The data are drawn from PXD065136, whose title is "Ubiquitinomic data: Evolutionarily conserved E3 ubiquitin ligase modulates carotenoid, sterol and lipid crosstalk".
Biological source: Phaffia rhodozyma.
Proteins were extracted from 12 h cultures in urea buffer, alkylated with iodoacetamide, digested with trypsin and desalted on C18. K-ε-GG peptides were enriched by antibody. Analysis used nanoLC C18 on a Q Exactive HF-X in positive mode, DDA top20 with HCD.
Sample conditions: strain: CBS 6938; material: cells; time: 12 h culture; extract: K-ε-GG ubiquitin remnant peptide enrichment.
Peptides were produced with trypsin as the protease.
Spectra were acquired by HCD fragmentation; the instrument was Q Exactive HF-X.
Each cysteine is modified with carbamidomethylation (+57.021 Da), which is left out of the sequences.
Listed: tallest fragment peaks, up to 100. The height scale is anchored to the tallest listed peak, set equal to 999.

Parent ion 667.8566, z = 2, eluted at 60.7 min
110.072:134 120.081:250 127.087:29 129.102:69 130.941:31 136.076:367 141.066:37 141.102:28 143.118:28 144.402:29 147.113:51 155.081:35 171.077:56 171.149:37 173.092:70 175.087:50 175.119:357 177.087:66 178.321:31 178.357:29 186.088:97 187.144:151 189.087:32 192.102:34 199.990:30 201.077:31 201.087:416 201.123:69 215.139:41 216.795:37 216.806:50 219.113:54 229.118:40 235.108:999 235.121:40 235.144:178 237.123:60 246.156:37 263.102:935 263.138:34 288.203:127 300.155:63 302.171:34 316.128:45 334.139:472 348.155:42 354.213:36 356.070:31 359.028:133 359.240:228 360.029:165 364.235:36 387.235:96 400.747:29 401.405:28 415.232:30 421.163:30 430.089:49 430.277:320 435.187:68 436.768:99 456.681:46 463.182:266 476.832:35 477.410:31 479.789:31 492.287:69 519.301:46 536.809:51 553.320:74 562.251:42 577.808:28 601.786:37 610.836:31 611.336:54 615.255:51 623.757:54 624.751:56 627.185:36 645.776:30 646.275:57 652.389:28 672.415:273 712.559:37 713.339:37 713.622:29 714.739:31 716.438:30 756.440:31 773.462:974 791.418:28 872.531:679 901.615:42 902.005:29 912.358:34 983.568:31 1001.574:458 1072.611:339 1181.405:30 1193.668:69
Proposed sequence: DFAEVTK(+114.04)AAIR
Probability: 99%
Elemental formula: C58H95N17O19 | Intensity explained: 69% | Bonds covered: 9 of 10 | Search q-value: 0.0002 | Source protein: Ammonium-dependent carbamoyl phosphate synthetase (A0A0F7SR08) | Measured neutral mass: 1333.699 Da
Labelled peaks: 120.081 F immonium, 173.092 int AE-CO, 175.119 y1, 201.087 int AE, 201.123 int VT, 219.113 int FA, 229.118 int EV, 235.108 a2, 263.102 b2, 288.203 y2, 300.155 int AEV, 316.128 b3-H2O, 334.139 b3, 348.155 int FAE, 359.240 y3, 387.235 y6^2, 415.232 int TK(+114.04)A, 430.277 y4, 435.187 a4, 436.768 y7^2, 463.182 b4, 492.287 y8-H2O^2, 536.809 y9^2, 562.251 b5, 672.415 y5, 756.440 y6-NH3, 773.462 y6, 872.531 y7, 983.568 y8-H2O, 1001.574 y8, 1072.611 y9